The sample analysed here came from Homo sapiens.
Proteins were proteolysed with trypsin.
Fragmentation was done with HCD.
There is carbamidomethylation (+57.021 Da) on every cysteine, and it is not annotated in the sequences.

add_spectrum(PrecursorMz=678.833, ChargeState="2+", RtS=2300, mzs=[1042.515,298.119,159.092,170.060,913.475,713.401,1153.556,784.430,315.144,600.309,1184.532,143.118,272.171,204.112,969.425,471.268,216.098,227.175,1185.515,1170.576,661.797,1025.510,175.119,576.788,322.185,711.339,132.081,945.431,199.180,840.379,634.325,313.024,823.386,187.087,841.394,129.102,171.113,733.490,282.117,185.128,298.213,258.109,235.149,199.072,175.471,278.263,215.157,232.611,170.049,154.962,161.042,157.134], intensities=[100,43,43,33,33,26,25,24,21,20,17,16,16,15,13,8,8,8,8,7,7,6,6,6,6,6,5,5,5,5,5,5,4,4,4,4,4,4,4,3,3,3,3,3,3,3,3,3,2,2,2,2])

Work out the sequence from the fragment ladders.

For precursor m/z 678.833 and charge 2+: neutral mass 1355.651 Da.

The y series goes from the C-terminus, and its starting value is water plus a proton (19.018):
y1 175.119: +156.101 = R
y2 272.171: +97.052 = P
y4 471.268: +199.097 = perhaps A + Q (order unknown)
y5 600.309: +129.041 = E
y6 713.401: +113.092 = L/I
y7 784.430: +71.029 = A
y8 913.475: +129.045 = tentatively E
y9 1042.515: +129.040 = E
y10 1170.576: +128.061 = Q
Step from the last y ion to MH+: 186.08 = W

Partial sequence: WQE<gap 129.045>ALE<gap 199.097>PR. I and L are not distinguished.

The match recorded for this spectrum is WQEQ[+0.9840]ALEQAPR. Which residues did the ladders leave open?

129.045: Q[+0.9840], 129.043 by calculation
199.097: QA, 199.096 by calculation
Total: 1355.647 Da calculated, 1355.651 Da from the precursor.

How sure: 0.99
Fragment assignments: {"157.134": "AL-CO internal", "159.092": "imm W", "175.119": "y1", "185.128": "AL internal", "258.109": "QE internal", "272.171": "y2", "298.119": "b2-NH3", "315.144": "b2", "471.268": "y4", "576.788": "y10-H2O^2+", "600.309": "y5", "713.401": "y6", "784.430": "y7", "913.475": "y8", "1042.515": "y9", "1153.556": "y10-NH3", "1170.576": "y10"}